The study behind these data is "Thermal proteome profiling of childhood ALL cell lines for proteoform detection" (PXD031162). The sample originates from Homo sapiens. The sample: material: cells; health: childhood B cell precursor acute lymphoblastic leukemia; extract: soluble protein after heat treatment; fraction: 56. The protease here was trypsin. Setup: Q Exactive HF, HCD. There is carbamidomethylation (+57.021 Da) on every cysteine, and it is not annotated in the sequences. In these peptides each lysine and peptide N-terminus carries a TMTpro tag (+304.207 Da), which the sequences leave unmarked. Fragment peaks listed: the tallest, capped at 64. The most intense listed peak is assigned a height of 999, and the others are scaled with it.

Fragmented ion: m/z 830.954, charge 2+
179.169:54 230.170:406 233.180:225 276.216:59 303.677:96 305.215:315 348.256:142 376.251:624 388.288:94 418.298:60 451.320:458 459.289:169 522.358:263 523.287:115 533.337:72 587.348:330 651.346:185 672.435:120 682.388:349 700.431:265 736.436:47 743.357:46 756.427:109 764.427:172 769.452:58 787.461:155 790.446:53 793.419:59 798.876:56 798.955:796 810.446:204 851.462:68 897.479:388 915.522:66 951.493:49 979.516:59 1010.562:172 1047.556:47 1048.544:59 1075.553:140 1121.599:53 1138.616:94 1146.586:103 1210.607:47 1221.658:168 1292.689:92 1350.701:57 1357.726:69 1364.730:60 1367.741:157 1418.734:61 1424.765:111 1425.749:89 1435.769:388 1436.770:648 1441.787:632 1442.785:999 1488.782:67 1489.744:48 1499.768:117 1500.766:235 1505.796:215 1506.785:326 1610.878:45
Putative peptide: AM[Oxidation]QLSQCAK, very strong, 99%
Mods: oxidation on M2; Molecular formula: C57[13C]14H123N15[15N]4O21S2; Theoretical neutral mass: 1659.8933 Da; Bonds covered: 8 of 8; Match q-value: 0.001; Measured neutral mass: 1659.893 Da
Peak assignments:
305.215: tag ion
348.256: a(1)
376.251: b(1)
451.320: y(1)
459.289: b(2)-64
522.358: y(2)
523.287: b(2)
587.348: b(3)-64
651.346: b(3)
682.388: y(3)
700.431: b(4)-64
736.436: a(4)
764.427: b(4)
787.461: b(5)-64
793.419: y(4)-17
798.955: precursor-64^2
810.446: y(4)
851.462: b(5)
897.479: y(5)
915.522: b(6)-64
979.516: b(6)
1010.562: y(6)
1075.553: b(7)-64
1121.599: y(7)-17
1138.616: y(7)
1146.586: b(8)-64
1221.658: y(8)-64